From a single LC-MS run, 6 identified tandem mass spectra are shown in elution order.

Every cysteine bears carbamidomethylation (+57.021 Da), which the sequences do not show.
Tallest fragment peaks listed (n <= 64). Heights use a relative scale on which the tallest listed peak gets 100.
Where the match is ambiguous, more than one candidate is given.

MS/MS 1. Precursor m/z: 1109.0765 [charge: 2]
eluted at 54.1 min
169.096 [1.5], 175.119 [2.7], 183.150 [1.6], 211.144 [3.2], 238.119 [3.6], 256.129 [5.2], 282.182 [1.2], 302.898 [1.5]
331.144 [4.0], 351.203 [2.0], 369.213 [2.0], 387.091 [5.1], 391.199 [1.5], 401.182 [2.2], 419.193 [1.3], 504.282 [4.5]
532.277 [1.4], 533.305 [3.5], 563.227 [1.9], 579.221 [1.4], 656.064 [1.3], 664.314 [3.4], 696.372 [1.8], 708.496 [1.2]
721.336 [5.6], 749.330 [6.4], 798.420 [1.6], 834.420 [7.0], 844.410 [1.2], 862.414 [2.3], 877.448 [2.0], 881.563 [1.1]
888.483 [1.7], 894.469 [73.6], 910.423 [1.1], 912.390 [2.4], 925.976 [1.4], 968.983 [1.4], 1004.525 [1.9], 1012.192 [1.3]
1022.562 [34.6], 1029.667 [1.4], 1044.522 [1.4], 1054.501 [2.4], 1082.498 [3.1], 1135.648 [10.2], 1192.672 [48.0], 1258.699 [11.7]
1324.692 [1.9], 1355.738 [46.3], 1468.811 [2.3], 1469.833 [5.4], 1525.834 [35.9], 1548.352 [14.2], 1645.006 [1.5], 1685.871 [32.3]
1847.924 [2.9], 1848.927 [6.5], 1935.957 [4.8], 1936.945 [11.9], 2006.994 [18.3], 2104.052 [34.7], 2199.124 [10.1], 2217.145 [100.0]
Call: LPASYCGLYGLKPTYGTLSR
Confidence: high
Molecular formula: C101H157N25O29S
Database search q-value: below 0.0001
Ion assignments:
169.096 [1.5] internal PA, 175.119 [2.7] y1, 183.150 [1.6] a2, 211.144 [3.2] b2, 238.119 [3.6] internal PAS-H2O, 256.129 [5.2] internal PAS, 282.182 [1.2] b3, 302.898 [1.5] ?
331.144 [4.0] internal CGL, 351.203 [2.0] b4-H2O, 369.213 [2.0] b4, 387.091 [5.1] ?, 391.199 [1.5] internal GLYG, 401.182 [2.2] ?, 419.193 [1.3] internal PASY, 504.282 [4.5] a5
532.277 [1.4] b5, 533.305 [3.5] y5, 563.227 [1.9] ?, 579.221 [1.4] internal PASYC, 656.064 [1.3] ?, 664.314 [3.4] ?, 696.372 [1.8] y6, 708.496 [1.2] ?
721.336 [5.6] a7, 749.330 [6.4] b7, 798.420 [1.6] ?, 834.420 [7.0] a8, 844.410 [1.2] b8-H2O, 862.414 [2.3] b8, 877.448 [2.0] y8-NH3, 881.563 [1.1] ?
888.483 [1.7] ?, 894.469 [73.6] y8, 910.423 [1.1] ?, 912.390 [2.4] ?, 925.976 [1.4] ?, 968.983 [1.4] ?, 1004.525 [1.9] ?, 1012.192 [1.3] ?
1022.562 [34.6] y9, 1029.667 [1.4] ?, 1044.522 [1.4] ?, 1054.501 [2.4] a10, 1082.498 [3.1] b10, 1135.648 [10.2] y10, 1192.672 [48.0] y11, 1258.699 [11.7] ?
1324.692 [1.9] ?, 1355.738 [46.3] y12, 1468.811 [2.3] y13, 1469.833 [5.4] ?, 1525.834 [35.9] y14, 1548.352 [14.2] ?, 1645.006 [1.5] ?, 1685.871 [32.3] y15
1847.924 [2.9] ?, 1848.927 [6.5] y16, 1935.957 [4.8] y17, 1936.945 [11.9] ?, 2006.994 [18.3] y18, 2104.052 [34.7] y19, 2199.124 [10.1] ?, 2217.145 [100.0] precursor

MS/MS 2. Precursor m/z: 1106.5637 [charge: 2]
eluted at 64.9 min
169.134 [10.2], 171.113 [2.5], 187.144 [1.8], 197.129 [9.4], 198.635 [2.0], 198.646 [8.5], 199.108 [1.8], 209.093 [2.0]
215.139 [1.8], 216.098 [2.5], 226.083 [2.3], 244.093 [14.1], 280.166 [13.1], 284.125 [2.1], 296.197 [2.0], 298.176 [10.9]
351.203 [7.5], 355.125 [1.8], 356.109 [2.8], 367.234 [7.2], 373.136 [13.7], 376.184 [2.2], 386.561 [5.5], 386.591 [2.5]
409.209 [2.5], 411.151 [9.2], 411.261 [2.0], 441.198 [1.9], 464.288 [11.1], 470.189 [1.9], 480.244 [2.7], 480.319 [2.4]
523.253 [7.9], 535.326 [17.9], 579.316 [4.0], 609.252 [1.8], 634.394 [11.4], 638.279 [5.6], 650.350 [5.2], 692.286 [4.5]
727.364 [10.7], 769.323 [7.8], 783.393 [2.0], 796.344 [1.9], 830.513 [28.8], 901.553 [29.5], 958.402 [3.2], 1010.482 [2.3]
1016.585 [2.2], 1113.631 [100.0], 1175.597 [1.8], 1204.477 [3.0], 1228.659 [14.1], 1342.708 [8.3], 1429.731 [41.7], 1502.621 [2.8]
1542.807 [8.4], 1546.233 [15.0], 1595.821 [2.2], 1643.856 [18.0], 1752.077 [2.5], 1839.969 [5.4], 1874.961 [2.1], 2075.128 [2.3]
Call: NEEPVTLSNDPDAPVVALGFK
Confidence: high
Molecular formula: C98H154N24O34
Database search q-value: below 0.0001
Ion assignments:
169.134 [10.2] internal PV-CO, 171.113 [2.5] internal VA, 187.144 [1.8] internal TL-CO, 197.129 [9.4] internal PV, 198.635 [2.0] ?, 198.646 [8.5] ?, 199.108 [1.8] ?, 209.093 [2.0] ?
215.139 [1.8] internal TL, 216.098 [2.5] a2, 226.083 [2.3] b2-H2O, 244.093 [14.1] b2, 280.166 [13.1] internal PVT-H2O, 284.125 [2.1] internal PDA, 296.197 [2.0] internal PVV, 298.176 [10.9] internal PVT
351.203 [7.5] y3, 355.125 [1.8] b3-H2O, 356.109 [2.8] b3-NH3, 367.234 [7.2] internal APVV, 373.136 [13.7] b3, 376.184 [2.2] ?, 386.561 [5.5] ?, 386.591 [2.5] ?
409.209 [2.5] ?, 411.151 [9.2] ?, 411.261 [2.0] internal PVTL, 441.198 [1.9] ?, 464.288 [11.1] y4, 470.189 [1.9] b4, 480.244 [2.7] internal PDAPV, 480.319 [2.4] internal PVVAL
523.253 [7.9] ?, 535.326 [17.9] y5, 579.316 [4.0] internal PDAPVV, 609.252 [1.8] ?, 634.394 [11.4] y6, 638.279 [5.6] ?, 650.350 [5.2] ?, 692.286 [4.5] ?
727.364 [10.7] ?, 769.323 [7.8] ?, 783.393 [2.0] b7, 796.344 [1.9] ?, 830.513 [28.8] y8, 901.553 [29.5] y9, 958.402 [3.2] ?, 1010.482 [2.3] ?
1016.585 [2.2] y10, 1113.631 [100.0] y11, 1175.597 [1.8] ?, 1204.477 [3.0] ?, 1228.659 [14.1] y12, 1342.708 [8.3] y13, 1429.731 [41.7] y14, 1502.621 [2.8] ?
1542.807 [8.4] y15, 1546.233 [15.0] ?, 1595.821 [2.2] ?, 1643.856 [18.0] y16, 1752.077 [2.5] ?, 1839.969 [5.4] y18, 1874.961 [2.1] ?, 2075.128 [2.3] ?

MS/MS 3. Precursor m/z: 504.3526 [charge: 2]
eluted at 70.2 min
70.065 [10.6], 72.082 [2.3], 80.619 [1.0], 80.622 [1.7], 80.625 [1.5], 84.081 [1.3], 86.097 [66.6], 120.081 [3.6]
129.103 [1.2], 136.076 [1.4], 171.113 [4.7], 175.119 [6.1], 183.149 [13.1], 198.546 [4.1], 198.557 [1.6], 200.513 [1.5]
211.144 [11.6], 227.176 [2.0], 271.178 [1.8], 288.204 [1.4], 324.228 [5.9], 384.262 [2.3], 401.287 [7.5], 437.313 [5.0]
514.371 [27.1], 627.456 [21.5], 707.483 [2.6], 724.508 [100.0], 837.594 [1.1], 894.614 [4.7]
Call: LGIPLILIR
Confidence: high
Molecular formula: C49H90N12O10
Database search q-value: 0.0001
Ion assignments:
70.065 [10.6] P immonium, 72.082 [2.3] ?, 80.619 [1.0] ?, 80.622 [1.7] ?, 80.625 [1.5] ?, 84.081 [1.3] ?, 86.097 [66.6] L/I immonium, 120.081 [3.6] ?
129.103 [1.2] ?, 136.076 [1.4] ?, 171.113 [4.7] b2, 175.119 [6.1] y1, 183.149 [13.1] internal IP-CO, 198.546 [4.1] ?, 198.557 [1.6] ?, 200.513 [1.5] ?
211.144 [11.6] internal IP, 227.176 [2.0] internal LI, 271.178 [1.8] y2-NH3, 288.204 [1.4] y2, 324.228 [5.9] internal IPL, 384.262 [2.3] y3-NH3, 401.287 [7.5] y3, 437.313 [5.0] internal IPLI
514.371 [27.1] y4, 627.456 [21.5] y5, 707.483 [2.6] y6-NH3, 724.508 [100.0] y6, 837.594 [1.1] y7, 894.614 [4.7] y8

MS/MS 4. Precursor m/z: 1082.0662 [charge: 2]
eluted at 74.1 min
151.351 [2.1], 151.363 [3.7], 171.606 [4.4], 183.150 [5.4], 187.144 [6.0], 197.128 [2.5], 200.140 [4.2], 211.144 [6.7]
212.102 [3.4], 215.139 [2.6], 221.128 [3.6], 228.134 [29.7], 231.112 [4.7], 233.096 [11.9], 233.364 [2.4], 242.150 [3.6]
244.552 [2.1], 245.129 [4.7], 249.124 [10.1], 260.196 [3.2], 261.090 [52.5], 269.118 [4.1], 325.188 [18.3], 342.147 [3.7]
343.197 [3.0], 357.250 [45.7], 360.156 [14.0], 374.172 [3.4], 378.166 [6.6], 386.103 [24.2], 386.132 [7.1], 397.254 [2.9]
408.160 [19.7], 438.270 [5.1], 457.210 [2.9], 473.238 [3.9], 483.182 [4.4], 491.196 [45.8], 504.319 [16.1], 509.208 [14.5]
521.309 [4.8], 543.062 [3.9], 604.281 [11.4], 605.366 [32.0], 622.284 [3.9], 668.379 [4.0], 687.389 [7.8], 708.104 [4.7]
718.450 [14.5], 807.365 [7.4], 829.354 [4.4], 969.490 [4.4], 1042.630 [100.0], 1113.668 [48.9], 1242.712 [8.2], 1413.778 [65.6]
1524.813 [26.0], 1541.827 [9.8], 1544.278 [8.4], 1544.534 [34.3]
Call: MEFTIQGNEAPNLITFPLK
Confidence: high
Molecular formula: C99H155N23O29S
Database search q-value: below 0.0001
Ion assignments:
151.351 [2.1] ?, 151.363 [3.7] ?, 171.606 [4.4] ?, 183.150 [5.4] internal PL-CO, 187.144 [6.0] internal TI-CO, 197.128 [2.5] internal TI-H2O, 200.140 [4.2] internal NL-CO, 211.144 [6.7] internal PL
212.102 [3.4] internal PN, 215.139 [2.6] internal TI, 221.128 [3.6] internal FT-CO, 228.134 [29.7] internal NL, 231.112 [4.7] internal FT-H2O, 233.096 [11.9] a2, 233.364 [2.4] ?, 242.150 [3.6] internal IQ
244.552 [2.1] ?, 245.129 [4.7] internal FP, 249.124 [10.1] internal FT, 260.196 [3.2] y2, 261.090 [52.5] b2, 269.118 [4.1] ?, 325.188 [18.3] internal PNL, 342.147 [3.7] ?
343.197 [3.0] internal TIQ, 357.250 [45.7] y3, 360.156 [14.0] internal EFT-H2O, 374.172 [3.4] ?, 378.166 [6.6] internal EFT, 386.103 [24.2] ?, 386.132 [7.1] ?, 397.254 [2.9] ?
408.160 [19.7] b3, 438.270 [5.1] internal PNLI, 457.210 [2.9] ?, 473.238 [3.9] ?, 483.182 [4.4] ?, 491.196 [45.8] b4-H2O, 504.319 [16.1] y4, 509.208 [14.5] b4
521.309 [4.8] ?, 543.062 [3.9] ?, 604.281 [11.4] b5-H2O, 605.366 [32.0] y5, 622.284 [3.9] ?, 668.379 [4.0] ?, 687.389 [7.8] ?, 708.104 [4.7] ?
718.450 [14.5] y6, 807.365 [7.4] b7, 829.354 [4.4] ?, 969.490 [4.4] ?, 1042.630 [100.0] y9, 1113.668 [48.9] y10, 1242.712 [8.2] y11, 1413.778 [65.6] y13
1524.813 [26.0] y14-NH3, 1541.827 [9.8] y14, 1544.278 [8.4] ?, 1544.534 [34.3] ?

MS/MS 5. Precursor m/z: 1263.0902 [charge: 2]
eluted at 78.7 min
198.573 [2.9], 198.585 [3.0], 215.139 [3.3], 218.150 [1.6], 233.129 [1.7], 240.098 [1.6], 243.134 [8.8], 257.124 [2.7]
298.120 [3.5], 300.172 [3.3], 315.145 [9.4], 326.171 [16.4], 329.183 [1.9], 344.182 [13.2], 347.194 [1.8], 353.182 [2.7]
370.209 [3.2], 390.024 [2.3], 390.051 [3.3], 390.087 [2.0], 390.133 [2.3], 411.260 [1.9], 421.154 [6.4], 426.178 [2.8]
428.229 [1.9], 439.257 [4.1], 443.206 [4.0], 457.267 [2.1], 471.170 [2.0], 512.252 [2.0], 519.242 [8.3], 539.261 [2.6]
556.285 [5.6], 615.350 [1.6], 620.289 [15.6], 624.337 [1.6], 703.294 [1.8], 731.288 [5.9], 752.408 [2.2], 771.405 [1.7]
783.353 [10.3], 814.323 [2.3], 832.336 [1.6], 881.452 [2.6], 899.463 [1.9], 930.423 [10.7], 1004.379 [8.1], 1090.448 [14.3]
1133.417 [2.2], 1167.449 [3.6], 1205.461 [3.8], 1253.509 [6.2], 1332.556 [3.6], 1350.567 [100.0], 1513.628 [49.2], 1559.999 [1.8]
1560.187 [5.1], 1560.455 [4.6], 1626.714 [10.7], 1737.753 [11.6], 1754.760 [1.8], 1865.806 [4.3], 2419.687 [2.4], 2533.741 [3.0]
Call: LETIWQQLYPYCFYTGDEAK
Confidence: high
Molecular formula: C118H165N25O35S
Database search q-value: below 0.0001
Ion assignments:
198.573 [2.9] ?, 198.585 [3.0] ?, 215.139 [3.3] a2, 218.150 [1.6] y2, 233.129 [1.7] ?, 240.098 [1.6] ?, 243.134 [8.8] b2, 257.124 [2.7] internal QQ
298.120 [3.5] ?, 300.172 [3.3] internal IW, 315.145 [9.4] internal WQ, 326.171 [16.4] b3-H2O, 329.183 [1.9] y3-H2O, 344.182 [13.2] b3, 347.194 [1.8] y3, 353.182 [2.7] ?
370.209 [3.2] internal QQL, 390.024 [2.3] ?, 390.051 [3.3] ?, 390.087 [2.0] ?, 390.133 [2.3] ?, 411.260 [1.9] ?, 421.154 [6.4] internal PYC, 426.178 [2.8] ?
428.229 [1.9] internal IWQ, 439.257 [4.1] b4-H2O, 443.206 [4.0] internal WQQ, 457.267 [2.1] b4, 471.170 [2.0] internal YCF, 512.252 [2.0] ?, 519.242 [8.3] y5, 539.261 [2.6] ?
556.285 [5.6] internal IWQQ, 615.350 [1.6] ?, 620.289 [15.6] y6, 624.337 [1.6] ?, 703.294 [1.8] ?, 731.288 [5.9] internal PYCFY, 752.408 [2.2] ?, 771.405 [1.7] b6
783.353 [10.3] y7, 814.323 [2.3] ?, 832.336 [1.6] internal PYCFYT, 881.452 [2.6] b7-H2O, 899.463 [1.9] b7, 930.423 [10.7] y8, 1004.379 [8.1] ?, 1090.448 [14.3] y9
1133.417 [2.2] ?, 1167.449 [3.6] ?, 1205.461 [3.8] ?, 1253.509 [6.2] y10, 1332.556 [3.6] y11-H2O, 1350.567 [100.0] y11, 1513.628 [49.2] y12, 1559.999 [1.8] ?
1560.187 [5.1] ?, 1560.455 [4.6] ?, 1626.714 [10.7] y13, 1737.753 [11.6] y14-NH3, 1754.760 [1.8] y14, 1865.806 [4.3] y15-NH3, 2419.687 [2.4] ?, 2533.741 [3.0] ?

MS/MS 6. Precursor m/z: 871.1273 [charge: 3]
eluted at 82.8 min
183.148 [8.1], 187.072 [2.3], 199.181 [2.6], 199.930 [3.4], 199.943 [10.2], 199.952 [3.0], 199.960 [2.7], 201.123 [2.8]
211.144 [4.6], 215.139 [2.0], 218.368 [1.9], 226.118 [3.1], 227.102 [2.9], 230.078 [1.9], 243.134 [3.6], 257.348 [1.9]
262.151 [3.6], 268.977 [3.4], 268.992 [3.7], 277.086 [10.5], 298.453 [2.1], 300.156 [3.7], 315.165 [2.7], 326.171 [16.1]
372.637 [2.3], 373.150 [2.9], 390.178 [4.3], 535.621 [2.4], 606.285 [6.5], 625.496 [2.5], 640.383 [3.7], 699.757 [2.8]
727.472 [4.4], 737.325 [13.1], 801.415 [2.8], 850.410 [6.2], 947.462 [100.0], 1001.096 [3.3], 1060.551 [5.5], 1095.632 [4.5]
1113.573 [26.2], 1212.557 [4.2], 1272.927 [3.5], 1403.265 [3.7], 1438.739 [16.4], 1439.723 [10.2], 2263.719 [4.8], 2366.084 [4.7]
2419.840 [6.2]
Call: LLYIHPDNFPLDILPIMTQDSR
Confidence: fairly high
Molecular formula: C120H187N29O34S
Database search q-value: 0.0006
Ion assignments:
183.148 [8.1] internal PL-CO, 187.072 [2.3] ?, 199.181 [2.6] a2, 199.930 [3.4] ?, 199.943 [10.2] ?, 199.952 [3.0] ?, 199.960 [2.7] ?, 201.123 [2.8] ?
211.144 [4.6] internal PL, 215.139 [2.0] ?, 218.368 [1.9] ?, 226.118 [3.1] ?, 227.102 [2.9] ?, 230.078 [1.9] internal DN, 243.134 [3.6] ?, 257.348 [1.9] ?
262.151 [3.6] y2, 268.977 [3.4] ?, 268.992 [3.7] ?, 277.086 [10.5] ?, 298.453 [2.1] ?, 300.156 [3.7] ?, 315.165 [2.7] ?, 326.171 [16.1] internal PLD
372.637 [2.3] ?, 373.150 [2.9] ?, 390.178 [4.3] ?, 535.621 [2.4] ?, 606.285 [6.5] y5, 625.496 [2.5] ?, 640.383 [3.7] b5, 699.757 [2.8] ?
727.472 [4.4] ?, 737.325 [13.1] y6, 801.415 [2.8] ?, 850.410 [6.2] y7, 947.462 [100.0] y8, 1001.096 [3.3] ?, 1060.551 [5.5] y9, 1095.632 [4.5] ?
1113.573 [26.2] b9, 1212.557 [4.2] ?, 1272.927 [3.5] ?, 1403.265 [3.7] ?, 1438.739 [16.4] b12, 1439.723 [10.2] ?, 2263.719 [4.8] ?, 2366.084 [4.7] ?
2419.840 [6.2] ?

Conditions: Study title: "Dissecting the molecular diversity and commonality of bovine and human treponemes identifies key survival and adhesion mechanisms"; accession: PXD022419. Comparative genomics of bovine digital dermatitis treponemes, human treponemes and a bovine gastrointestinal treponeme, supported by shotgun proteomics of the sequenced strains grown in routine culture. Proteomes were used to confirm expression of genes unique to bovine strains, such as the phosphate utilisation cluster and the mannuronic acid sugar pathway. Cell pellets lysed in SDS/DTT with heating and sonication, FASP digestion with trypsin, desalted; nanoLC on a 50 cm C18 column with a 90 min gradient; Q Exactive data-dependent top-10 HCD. Recorded for this sample: organism: Treponema phagedenis; material: cell pellet. The digesting enzyme was trypsin. Instrument | Q Exactive.